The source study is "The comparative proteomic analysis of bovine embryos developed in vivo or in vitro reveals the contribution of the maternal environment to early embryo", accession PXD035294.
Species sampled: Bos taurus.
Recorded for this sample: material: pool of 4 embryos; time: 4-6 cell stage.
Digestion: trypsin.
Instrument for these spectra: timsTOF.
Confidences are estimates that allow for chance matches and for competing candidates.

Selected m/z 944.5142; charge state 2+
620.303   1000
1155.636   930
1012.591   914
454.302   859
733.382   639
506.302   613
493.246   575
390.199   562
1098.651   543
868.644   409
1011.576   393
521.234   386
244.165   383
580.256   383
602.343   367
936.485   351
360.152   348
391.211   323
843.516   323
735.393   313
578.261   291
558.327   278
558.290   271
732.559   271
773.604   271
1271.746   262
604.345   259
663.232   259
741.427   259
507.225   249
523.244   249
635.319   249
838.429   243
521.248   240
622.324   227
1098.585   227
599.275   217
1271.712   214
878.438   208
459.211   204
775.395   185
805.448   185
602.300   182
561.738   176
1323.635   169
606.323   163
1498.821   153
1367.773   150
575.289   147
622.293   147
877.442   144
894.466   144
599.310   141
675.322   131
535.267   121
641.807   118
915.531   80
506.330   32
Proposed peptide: LFEMVLGSPPYTVPLPK
Certainty: 0.90
Lower-ranked matches: none found
PTMs: none; Calculated monoisotopic mass: 1887.0216 Da; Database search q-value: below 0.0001; From protein: MICOS complex subunit MIC60 (IMMT, F1MXX0); Taxon: Bos taurus; Observed mass: 1887.014 Da
Ion assignments: 620.303 b5, 1155.636 y11, 454.302 y4, 733.382 b6, 506.302 y9^2+, 493.246 a4, 390.199 b3, 1011.576 y9, 244.165 y2, 558.290 int PPYTV, 507.225 int FEMV, 521.248 b4, 805.448 y15-H2O^2+, 602.300 b5-H2O, 1498.821 y14, 1367.773 y13, 877.442 b8